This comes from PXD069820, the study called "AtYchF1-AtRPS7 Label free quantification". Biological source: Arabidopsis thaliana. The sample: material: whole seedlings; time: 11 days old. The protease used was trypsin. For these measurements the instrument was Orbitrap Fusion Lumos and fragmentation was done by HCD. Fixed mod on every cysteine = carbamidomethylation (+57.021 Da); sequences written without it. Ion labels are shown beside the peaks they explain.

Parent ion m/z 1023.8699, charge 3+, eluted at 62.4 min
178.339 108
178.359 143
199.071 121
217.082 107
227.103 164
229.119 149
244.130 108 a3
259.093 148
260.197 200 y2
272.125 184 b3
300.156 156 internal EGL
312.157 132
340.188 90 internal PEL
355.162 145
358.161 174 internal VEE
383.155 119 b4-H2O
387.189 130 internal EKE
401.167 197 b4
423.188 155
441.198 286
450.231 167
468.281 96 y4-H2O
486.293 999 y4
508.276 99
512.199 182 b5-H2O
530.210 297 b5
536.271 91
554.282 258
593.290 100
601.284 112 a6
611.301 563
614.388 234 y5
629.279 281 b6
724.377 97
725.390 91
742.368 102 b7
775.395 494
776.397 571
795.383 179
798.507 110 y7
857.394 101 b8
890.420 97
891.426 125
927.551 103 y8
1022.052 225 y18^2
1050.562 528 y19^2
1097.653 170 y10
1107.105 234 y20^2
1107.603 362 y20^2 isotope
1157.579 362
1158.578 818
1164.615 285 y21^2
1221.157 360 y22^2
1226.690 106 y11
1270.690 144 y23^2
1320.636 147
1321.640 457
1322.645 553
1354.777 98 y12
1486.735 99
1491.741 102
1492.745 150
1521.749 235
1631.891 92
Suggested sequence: N[Deamidated]GVEEVLDLGPLSDFEKEGLEALKPELK
Confidence: high, 95%
Mods: deamidation on N1 | Precursor mass error: +2.4 ppm | Intensity explained: 46% | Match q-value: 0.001 | Residues the ladder does not order: N1-V3, P11-E16, G19-L20, A22-L23, P25-E26, L27-K28